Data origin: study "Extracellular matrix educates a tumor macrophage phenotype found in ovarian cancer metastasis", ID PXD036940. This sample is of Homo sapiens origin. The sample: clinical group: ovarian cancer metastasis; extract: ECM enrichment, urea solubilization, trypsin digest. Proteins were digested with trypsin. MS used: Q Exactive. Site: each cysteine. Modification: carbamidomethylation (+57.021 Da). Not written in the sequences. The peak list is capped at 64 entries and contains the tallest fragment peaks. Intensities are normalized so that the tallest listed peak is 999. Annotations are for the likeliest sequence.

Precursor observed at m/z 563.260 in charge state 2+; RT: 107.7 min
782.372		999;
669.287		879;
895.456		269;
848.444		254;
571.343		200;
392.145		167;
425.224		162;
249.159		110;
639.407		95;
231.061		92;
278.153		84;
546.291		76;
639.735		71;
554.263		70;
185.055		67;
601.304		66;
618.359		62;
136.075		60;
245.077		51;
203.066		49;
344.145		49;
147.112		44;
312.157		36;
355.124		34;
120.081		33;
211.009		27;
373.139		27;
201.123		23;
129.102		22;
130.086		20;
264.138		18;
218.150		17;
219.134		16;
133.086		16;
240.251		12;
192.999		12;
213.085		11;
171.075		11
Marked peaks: {"imm F": 120.081, "y1-18": 129.102, "y1-17": 130.086, "y1": 147.112, "a2": 203.066, "b2": 231.061, "internal DE": 245.077, "y2": 278.153, "b3": 344.145, "internal DEF": 392.145, "y3": 425.224, "y4": 554.263, "y5": 669.287, "y6": 782.372, "y7": 895.456}
Candidate: DDLIDEFMK 99%
PTMs: none | Theoretical neutral mass: 1124.5060 Da | Backbone bonds with an ion: 7 of 8 | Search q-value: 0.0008 | Organism: Homo sapiens | Precursor neutral mass: 1124.505 Da